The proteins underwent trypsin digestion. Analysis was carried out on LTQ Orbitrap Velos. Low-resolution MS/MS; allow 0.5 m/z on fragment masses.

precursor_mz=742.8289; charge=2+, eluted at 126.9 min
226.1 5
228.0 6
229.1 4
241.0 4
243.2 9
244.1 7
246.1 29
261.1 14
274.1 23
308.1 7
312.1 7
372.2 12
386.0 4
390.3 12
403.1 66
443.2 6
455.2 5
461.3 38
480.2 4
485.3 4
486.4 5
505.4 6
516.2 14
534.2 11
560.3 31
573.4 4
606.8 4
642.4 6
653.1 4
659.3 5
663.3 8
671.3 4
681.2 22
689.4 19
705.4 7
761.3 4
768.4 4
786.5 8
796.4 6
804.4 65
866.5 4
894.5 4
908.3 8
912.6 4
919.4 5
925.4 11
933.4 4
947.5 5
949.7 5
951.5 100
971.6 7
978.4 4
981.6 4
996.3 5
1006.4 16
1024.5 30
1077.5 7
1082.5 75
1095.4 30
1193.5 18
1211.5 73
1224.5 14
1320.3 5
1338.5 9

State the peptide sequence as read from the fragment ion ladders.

In neutral form, the 2+ precursor at m/z 742.8289 has a mass of 1483.643 Da.

y series from the C-terminal end, starting value H2O + H+ (19.018):
y2 261.1: +242.1 = tentatively E + L/I, or K/Q + N, order unknown
y3 390.3: +129.2 = E
y4 461.3: +71.0 = A
y5 560.3: +99.0 = V
y6 689.4: +129.1 = E
y7 804.4: +115.0 = D
y8 951.5: +147.1 = F
y9 1082.5: +131.0 = M
y10 1211.5: +129.0 = E
Difference between MH+ and the last y ion: 273.2 = tentatively C(+57.02) + L/I, or S + W, order unknown

The b series is read from the N-terminus and starts from a proton (1.007):
b2 274.1: +273.1 = tentatively C(+57.02) + L/I, or S + W, order unknown
b3 403.1: +129.0 = E
b4 534.2: +131.1 = M
b5 681.2: +147.0 = F
b6 796.4: +115.2 = D
b7 925.4: +129.0 = E
b8 1024.5: +99.1 = V
b9 1095.4: +70.9 = A
b10 1224.5: +129.1 = E
b11 1338.5: +114.0 = N
What remains between the final b ion and the whole peptide (MH+, less water)? 128.1 = K/Q

That gives <273.1>EMFDEVAEN(K/Q); these steps do not settle the rest.

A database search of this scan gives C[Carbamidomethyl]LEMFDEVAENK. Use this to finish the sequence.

- C[Carbamidomethyl]L: calculated 273.115, observed 273.1
The peptide's calculated mass is 1483.632 Da.

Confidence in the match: confident, 99%
Ions assigned:
261.1 → y2
390.3 → y3
461.3 → y4
560.3 → y5
689.4 → y6
804.4 → y7
951.5 → y8
1082.5 → y9
1211.5 → y10
274.1 → b2
403.1 → b3
534.2 → b4
681.2 → b5
796.4 → b6
925.4 → b7
1024.5 → b8
1095.4 → b9
1224.5 → b10
1338.5 → b11
243.2 → y2-H2O
372.2 → y3-H2O
443.2 → y4-H2O
671.3 → y6-H2O
933.4 → y8-H2O
1193.5 → y10-H2O
516.2 → b4-H2O
663.3 → b5-H2O
908.3 → b7-NH3
1006.4 → b8-H2O
1077.5 → b9-H2O
246.1 → a2
768.4 → a6